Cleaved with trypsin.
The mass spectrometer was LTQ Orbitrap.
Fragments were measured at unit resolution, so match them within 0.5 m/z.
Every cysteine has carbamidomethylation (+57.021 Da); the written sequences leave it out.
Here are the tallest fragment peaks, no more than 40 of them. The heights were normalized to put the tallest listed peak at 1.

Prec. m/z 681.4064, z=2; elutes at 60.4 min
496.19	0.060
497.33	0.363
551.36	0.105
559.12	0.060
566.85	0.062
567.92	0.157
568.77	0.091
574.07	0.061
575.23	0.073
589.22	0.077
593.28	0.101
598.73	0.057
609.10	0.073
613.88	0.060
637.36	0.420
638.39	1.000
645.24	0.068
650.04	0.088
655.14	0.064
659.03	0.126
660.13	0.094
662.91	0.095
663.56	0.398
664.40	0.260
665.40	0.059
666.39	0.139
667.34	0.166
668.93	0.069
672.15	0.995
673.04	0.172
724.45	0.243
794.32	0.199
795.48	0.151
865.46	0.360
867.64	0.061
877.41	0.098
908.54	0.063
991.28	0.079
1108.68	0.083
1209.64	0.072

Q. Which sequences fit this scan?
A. IVQLLAGVADQTK(+6)
Probability correct: 0.99

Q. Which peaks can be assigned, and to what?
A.
- 497.33: y4
- 551.36: y5-17
- 638.39: b6
- 667.34: y6
- 672.15: prec-18^2
- 724.45: y7
- 794.32: b8
- 865.46: b9
- 908.54: y9
- 1108.68: b11
- 1209.64: b12

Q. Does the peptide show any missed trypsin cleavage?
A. Count: 0.

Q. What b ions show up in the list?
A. b6, b8, b9, b11 and b12.